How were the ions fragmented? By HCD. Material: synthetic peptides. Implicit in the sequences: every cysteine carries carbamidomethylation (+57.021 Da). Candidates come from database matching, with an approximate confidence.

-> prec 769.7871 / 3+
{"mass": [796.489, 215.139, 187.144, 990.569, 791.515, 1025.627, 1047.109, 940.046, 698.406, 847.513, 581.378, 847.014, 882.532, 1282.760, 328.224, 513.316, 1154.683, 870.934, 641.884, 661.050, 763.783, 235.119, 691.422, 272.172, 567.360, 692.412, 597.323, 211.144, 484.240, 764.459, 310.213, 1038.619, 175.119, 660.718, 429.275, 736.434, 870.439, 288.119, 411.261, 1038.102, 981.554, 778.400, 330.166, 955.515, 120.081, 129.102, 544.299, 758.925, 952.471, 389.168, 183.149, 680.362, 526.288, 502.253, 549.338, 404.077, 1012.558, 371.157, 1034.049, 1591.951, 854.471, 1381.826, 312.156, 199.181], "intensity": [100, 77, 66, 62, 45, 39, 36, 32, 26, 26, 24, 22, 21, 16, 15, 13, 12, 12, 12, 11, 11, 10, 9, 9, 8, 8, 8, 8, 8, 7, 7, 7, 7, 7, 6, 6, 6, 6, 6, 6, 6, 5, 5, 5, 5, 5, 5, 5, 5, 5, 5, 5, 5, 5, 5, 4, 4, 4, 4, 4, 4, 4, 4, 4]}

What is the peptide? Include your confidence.
TLLTDATPLVKEPHPLPLVPR
Chance of being right: 0.99
Competing matches: none close

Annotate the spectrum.
796.489 (y(14)^2+); 215.139 (b(2)); 187.144 (a(2)); 990.569 (y(18)^2+); 791.515 (y(7)); 1025.627 (y(9)); 1047.109 (y(19)^2+); 940.046 (y(17)^2+); 698.406 (y(19)^3+); 847.513 (y(15)^2+ isotope); 581.378 (y(5)); 847.014 (y(15)^2+); 882.532 (y(16)^2+); 1282.760 (y(11)); 328.224 (b(3)); 513.316 (y(9)^2+); 641.884 (y(11)^2+); 661.050 (y(18)^3+ isotope); 763.783 (precursor-H2O^3+); 235.119 (internal PH); 691.422 (y(12)^2+); 272.172 (y(2)); 597.323 (b(6)-H2O); 211.144 (internal PL); 310.213 (b(3)-H2O); 175.119 (y(1)); 660.718 (y(18)^3+); 429.275 (b(4)); 288.119 (internal TDA); 411.261 (b(4)-H2O); 1038.102 (y(19)-H2O^2+); 981.554 (y(18)-H2O^2+); 330.166 (internal LTD); 544.299 (b(5)); 758.925 (b(14)^2+); 389.168 (internal TDAT); 183.149 (internal PL-CO); 526.288 (b(5)-H2O); 1381.826 (y(12)); 312.156 (internal LTD-H2O)